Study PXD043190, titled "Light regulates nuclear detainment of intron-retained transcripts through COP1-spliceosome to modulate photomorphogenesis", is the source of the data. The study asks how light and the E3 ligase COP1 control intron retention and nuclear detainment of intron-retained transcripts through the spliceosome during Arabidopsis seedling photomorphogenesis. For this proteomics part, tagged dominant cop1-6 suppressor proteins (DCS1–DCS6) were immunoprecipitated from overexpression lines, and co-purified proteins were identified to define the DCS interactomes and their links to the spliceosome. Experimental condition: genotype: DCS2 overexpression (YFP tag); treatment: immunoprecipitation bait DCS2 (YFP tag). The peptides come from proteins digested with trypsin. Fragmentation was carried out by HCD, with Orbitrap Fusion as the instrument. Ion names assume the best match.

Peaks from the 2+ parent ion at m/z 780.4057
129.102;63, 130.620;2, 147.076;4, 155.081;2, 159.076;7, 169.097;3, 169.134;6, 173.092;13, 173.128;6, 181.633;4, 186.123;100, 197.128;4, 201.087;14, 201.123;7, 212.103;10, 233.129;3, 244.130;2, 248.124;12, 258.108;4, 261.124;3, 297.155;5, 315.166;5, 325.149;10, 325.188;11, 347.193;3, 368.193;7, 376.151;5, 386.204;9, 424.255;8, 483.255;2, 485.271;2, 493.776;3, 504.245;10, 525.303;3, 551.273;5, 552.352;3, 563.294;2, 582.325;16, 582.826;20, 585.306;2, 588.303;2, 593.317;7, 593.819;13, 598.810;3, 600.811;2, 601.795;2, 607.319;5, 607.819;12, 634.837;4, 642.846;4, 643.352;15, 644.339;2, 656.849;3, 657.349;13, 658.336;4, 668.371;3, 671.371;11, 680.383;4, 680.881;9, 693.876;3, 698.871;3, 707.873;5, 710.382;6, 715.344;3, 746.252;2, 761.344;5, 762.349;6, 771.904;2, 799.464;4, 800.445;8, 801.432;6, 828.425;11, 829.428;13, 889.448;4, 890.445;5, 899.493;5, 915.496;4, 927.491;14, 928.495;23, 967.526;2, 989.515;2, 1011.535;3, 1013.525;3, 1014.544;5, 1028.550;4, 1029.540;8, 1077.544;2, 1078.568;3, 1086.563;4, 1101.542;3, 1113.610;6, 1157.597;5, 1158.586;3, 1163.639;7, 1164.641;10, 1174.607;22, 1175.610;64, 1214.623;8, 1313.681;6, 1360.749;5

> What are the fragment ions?
y2+ at 147.08, a2+ at 173.09, b2+ at 201.09, y3+ at 248.12, b3+ at 258.11, y4+ at 347.19, b4-H2O+ at 368.19, b4+ at 386.20, b5+ at 483.26, b11-NH3++ at 598.81, b11++ at 607.32, y12-H2O++ at 642.85, y12-NH3++ at 643.35, b12++ at 656.85, y7+ at 671.37, b7+ at 761.34, parent-NH3++ at 771.90, y8+ at 799.46, b8+ at 889.45, y10+ at 1077.54, y11-NH3+ at 1157.60, y11+ at 1174.61

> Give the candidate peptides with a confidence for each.
AEGKPYDKPNIVTGA
Chance of being right: 99%
Alternative assignments: -